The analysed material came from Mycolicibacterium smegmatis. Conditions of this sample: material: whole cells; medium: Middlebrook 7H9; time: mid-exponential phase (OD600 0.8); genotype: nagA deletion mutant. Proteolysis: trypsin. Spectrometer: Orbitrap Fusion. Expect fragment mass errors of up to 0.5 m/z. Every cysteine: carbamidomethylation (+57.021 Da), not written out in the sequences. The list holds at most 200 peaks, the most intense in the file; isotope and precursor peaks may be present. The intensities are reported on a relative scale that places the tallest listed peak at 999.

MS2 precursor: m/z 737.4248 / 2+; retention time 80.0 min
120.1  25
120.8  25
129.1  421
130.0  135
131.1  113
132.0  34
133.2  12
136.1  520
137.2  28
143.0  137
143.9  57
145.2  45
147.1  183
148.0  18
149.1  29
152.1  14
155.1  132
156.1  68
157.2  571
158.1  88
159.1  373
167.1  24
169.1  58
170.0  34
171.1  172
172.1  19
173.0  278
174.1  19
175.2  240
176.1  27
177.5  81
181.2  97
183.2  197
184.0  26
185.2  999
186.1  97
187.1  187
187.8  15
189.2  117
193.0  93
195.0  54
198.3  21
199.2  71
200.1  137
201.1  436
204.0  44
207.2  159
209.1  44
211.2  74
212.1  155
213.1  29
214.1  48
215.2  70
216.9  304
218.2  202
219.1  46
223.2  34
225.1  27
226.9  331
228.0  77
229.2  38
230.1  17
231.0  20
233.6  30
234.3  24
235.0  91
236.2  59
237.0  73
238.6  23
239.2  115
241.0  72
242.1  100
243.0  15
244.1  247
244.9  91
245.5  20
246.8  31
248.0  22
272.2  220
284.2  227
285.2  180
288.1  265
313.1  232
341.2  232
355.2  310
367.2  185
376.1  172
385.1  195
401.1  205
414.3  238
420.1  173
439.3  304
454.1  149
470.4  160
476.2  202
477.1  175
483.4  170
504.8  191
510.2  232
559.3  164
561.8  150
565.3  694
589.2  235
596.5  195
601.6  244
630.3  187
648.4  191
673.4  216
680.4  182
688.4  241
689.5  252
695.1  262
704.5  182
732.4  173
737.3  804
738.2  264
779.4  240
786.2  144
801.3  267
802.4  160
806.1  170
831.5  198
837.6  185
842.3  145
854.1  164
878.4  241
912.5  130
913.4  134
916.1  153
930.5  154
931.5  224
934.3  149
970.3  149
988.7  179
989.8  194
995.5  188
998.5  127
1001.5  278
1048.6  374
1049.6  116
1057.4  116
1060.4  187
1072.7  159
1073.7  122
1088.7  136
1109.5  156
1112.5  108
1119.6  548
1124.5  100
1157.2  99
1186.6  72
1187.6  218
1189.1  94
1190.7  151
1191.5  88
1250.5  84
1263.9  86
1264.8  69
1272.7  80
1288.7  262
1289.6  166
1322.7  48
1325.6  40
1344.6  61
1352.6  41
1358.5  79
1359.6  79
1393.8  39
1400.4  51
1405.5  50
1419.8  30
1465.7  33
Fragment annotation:
b2	185.2
y5	565.3
a2	157.2
y11	1119.6
imm(Y)	136.1
y10	1048.6
b4	355.2
y8	878.4
y1	175.2
y7	779.4
b3	284.2
b7	596.5
y6	680.4
b6	483.4
y12	1190.7
y10 isotope	1049.6
y13-NH3	1272.7
b2-H2O	167.1
Assignment: AIVAAGLVVDGGIYR (99%)
Modifications: none
Error: -0.0 ppm
Cleavages seen: 10 of 14
Protein: 6,7-dimethyl-8-ribityllumazine synthase (ribH, A0R6M2)
Residues the ladder does not order: A1-I2, G11-Y14